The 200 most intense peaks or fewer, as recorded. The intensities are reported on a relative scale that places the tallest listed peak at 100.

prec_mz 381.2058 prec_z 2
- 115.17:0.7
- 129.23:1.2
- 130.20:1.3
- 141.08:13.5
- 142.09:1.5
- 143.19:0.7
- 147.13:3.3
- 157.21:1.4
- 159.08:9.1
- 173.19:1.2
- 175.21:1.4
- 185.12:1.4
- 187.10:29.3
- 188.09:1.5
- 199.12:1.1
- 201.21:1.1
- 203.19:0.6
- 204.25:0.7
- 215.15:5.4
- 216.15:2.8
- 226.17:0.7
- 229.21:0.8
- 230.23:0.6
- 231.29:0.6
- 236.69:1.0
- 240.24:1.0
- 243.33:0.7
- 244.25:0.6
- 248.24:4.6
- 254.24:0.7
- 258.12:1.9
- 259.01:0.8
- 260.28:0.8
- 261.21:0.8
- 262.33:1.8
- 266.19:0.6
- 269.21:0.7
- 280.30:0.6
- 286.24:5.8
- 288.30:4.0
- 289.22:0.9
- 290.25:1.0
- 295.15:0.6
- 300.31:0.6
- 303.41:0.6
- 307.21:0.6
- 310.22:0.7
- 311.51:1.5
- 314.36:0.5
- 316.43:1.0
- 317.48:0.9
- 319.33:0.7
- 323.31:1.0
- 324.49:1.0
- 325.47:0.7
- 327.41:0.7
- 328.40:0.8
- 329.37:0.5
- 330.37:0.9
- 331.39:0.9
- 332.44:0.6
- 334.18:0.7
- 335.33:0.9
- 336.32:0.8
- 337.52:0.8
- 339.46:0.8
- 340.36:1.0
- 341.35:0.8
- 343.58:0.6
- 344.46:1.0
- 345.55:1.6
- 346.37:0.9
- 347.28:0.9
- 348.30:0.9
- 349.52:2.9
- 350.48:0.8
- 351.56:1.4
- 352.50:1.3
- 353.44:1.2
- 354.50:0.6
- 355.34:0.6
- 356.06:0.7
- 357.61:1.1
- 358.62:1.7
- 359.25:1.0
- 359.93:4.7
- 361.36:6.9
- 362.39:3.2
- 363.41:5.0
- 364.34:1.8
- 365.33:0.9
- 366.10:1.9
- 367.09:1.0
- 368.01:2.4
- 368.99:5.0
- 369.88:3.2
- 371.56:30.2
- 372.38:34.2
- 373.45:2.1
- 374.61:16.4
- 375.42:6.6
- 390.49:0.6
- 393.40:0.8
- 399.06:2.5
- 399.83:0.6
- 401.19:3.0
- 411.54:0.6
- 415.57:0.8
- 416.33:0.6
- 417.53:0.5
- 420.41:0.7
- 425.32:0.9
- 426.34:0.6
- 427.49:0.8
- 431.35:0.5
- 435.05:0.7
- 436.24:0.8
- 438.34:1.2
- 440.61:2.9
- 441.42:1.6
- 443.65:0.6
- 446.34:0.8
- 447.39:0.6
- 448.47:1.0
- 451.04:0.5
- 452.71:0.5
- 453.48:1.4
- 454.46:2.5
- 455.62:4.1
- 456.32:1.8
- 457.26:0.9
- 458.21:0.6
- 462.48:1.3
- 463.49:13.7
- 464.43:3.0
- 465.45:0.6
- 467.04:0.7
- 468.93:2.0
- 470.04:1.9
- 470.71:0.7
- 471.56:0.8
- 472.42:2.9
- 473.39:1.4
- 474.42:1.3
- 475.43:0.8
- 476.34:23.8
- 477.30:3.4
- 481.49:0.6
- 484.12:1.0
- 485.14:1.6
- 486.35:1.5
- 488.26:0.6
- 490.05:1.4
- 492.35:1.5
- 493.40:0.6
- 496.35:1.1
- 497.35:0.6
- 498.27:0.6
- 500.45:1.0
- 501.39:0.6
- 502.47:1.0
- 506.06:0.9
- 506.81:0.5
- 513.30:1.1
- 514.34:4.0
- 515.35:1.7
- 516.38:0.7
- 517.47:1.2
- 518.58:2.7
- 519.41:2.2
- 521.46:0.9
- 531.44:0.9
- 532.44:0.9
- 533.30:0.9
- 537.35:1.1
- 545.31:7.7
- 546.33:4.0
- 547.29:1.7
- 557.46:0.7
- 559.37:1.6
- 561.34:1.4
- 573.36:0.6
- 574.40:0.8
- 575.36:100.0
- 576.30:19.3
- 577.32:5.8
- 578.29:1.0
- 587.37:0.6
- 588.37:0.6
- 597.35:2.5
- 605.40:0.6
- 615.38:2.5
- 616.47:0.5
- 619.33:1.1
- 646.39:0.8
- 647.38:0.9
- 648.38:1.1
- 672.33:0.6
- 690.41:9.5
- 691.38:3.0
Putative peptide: ADVDITK
Reliability: near certain, 99%
Could also be: nothing close
Modifications: none; Molecular formula: C32H56N8O13; Calculated monoisotopic mass: 760.3967 Da; Mass error: +0.5 ppm; Intensity explained: 47%; Backbone bonds with an ion: 6 of 6; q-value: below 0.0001; Measured neutral mass: 760.397 Da
Peak assignments: 147.13 y1, 159.08 a2, 187.10 b2, 248.24 y2, 286.24 b3, 361.36 y3, 372.38 precursor-18^2+, 401.19 b4, 476.34 y4, 477.30 y4 13C, 514.34 b5, 515.35 b5 13C, 575.36 y5, 576.30 y5 13C, 597.35 b6-18, 615.38 b6, 616.47 b6 13C, 690.41 y6, 691.38 y6 13C

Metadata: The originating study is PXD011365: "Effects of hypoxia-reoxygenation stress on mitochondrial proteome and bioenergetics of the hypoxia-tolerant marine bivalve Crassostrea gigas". Organism(s): Magallana gigas. Sample conditions: material: gill mitochondria; extract: phosphoprotein-enriched mitochondrial proteins. Digest: trypsin. Fragments were measured at unit resolution, so match them within 0.5 m/z.